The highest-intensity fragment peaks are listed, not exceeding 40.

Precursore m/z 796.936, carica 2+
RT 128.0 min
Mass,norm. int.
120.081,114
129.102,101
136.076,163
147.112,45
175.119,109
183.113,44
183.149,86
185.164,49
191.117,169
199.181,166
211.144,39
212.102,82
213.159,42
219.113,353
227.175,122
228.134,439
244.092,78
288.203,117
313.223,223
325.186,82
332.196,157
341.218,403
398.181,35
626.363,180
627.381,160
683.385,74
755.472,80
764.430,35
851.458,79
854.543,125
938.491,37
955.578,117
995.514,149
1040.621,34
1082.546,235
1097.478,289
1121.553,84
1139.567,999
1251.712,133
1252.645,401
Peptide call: AGVIIGSGSSSFEIIR
How sure: 99%
Chemical formula: C70H117N19O23 | Intensity explained: 59% | Cleavages seen: 10 of 15 | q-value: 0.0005 | Residues the ladder does not order: A1-V3, S11-I14
Interpreted peaks: [(120.081, "imm F"), (175.119, "y1"), (185.164, "int. VI-CO"), (199.181, "int. II-CO"), (213.159, "int. VI"), (227.175, "int. II"), (228.134, "b3"), (288.203, "y2"), (313.223, "a4"), (341.218, "b4"), (764.430, "y6"), (851.458, "y7"), (938.491, "y8"), (995.514, "y9"), (1082.546, "y10"), (1121.553, "y11-H2O"), (1139.567, "y11"), (1252.645, "y12")]

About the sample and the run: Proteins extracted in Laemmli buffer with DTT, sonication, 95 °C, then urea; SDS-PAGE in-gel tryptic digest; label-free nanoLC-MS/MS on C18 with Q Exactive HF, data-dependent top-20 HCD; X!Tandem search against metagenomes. Experimental condition: organism: microbial mat metagenome (Epsilon- and Gammaproteobacteria); material: filamentous microbial biofilm; setting: shallow-water marine gas vent, about 3 m depth; extract: total protein, Laemmli buffer and urea, in-gel trypsin digest; method: label-free nanoLC-MS/MS, C18, Q Exactive HF, data-dependent acquisition. Cleavage enzyme: trypsin.